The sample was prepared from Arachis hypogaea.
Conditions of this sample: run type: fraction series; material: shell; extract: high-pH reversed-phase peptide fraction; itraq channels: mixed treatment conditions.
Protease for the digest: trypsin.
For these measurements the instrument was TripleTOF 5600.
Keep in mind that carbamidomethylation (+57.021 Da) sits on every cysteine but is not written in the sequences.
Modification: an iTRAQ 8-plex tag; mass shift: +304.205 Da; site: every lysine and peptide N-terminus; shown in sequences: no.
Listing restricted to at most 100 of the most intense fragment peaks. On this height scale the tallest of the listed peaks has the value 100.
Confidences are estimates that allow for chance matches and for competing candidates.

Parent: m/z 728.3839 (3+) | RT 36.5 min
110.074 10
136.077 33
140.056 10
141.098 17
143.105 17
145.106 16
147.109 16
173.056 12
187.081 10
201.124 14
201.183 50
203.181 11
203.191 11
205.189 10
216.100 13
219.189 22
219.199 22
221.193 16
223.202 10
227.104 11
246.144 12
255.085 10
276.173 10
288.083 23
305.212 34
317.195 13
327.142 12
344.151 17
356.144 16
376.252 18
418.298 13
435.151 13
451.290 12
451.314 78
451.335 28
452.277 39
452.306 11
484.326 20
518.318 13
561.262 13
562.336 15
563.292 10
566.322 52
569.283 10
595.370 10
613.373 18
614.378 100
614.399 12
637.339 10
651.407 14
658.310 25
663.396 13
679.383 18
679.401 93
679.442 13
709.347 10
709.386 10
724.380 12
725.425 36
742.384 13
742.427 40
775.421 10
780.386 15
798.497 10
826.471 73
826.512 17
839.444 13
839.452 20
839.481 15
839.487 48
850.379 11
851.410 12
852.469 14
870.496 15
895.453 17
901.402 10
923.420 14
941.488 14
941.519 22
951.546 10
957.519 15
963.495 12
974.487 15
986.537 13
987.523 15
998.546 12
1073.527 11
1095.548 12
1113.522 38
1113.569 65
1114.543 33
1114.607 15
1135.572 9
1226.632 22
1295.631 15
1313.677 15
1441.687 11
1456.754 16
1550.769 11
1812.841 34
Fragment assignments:
* 451.31 = y1 +K
* 614.38 = y2 +Y
* 742.43 = y3 +Q
* 870.50 = y4 +Q
* 957.52 = y5 +S
* 452.28 = b1 +F
* 566.32 = b2 +N
* 679.40 = b3 +L
* 826.47 = b4 +F
* 941.49 = b5 +D
* 1226.63 = b8 +GDI
* 1313.68 = b9 +S
* 1095.55 = b7-H2O
* 1295.63 = b9-H2O
* 651.41 = a3
* 288.08 = internal-DGD
* 344.15 = internal-SQQ
* 435.15 = internal-FDGD
* 136.08 = Imm-Y
* 305.21 = tag ion
Top candidate: FNLFDGDISQQYK
Match confidence: 99%
Close rivals: none
Elemental formula: C86[13C]14H151N23[15N]2O29; Theoretical neutral mass: 2182.1520 Da; Explained intensity: 36%; Backbone bonds with an ion: 10 of 12; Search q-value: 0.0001; Precursor neutral mass: 2182.130 Da; Stretches of unproven order: G6-I8